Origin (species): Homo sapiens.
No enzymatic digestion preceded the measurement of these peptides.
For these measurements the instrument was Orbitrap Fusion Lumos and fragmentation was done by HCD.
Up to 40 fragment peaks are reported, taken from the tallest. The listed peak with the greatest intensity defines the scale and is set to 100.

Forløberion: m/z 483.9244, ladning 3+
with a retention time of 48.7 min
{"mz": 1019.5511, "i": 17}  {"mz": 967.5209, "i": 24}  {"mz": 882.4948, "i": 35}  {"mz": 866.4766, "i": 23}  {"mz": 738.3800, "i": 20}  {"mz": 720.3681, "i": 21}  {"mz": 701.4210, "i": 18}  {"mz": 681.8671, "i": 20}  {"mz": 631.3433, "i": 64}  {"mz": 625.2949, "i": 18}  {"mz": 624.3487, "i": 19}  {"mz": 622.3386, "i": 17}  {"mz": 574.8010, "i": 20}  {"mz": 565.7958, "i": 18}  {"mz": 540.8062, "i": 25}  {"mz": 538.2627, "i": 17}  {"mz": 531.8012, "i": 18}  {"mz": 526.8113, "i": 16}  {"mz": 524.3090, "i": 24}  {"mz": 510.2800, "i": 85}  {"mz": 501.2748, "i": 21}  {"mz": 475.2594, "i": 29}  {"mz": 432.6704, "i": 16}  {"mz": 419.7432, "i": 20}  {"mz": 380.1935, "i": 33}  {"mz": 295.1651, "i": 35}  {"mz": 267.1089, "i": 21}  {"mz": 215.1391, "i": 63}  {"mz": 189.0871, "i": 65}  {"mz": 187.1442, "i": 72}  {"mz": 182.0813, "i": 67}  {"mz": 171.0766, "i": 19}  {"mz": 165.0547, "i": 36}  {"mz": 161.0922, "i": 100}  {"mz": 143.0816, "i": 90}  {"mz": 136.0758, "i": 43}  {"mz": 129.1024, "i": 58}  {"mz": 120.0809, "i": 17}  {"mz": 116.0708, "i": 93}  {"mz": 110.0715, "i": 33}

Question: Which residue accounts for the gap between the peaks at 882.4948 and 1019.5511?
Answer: Taking the difference yields 137.0563, in agreement with histidine (H), residue mass 137.0589.

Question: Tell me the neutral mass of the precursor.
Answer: 1448.751 Da, from (m/z − 1.00728) × 3.

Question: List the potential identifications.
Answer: STLEHGTSLKTLY, 0.99

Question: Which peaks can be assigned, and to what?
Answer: [(110.0715, "immonium H"), (136.0758, "immonium Y"), (161.0922, "a2"), (171.0766, "b2-H2O"), (182.0813, "y1"), (187.1442, "internal-TL-CO"), (189.0871, "b2"), (215.1391, "internal-TL"), (267.1089, "internal-EH"), (295.1651, "y2"), (380.1935, "internal-LEH"), (501.2748, "y9-H2O²⁺"), (510.2800, "y9²⁺"), (524.3090, "y4"), (565.7958, "y10-H2O²⁺"), (574.8010, "y10²⁺"), (622.3386, "y11-H2O²⁺"), (625.2949, "b6"), (631.3433, "y11²⁺"), (681.8671, "y12²⁺"), (882.4948, "y8"), (1019.5511, "y9")]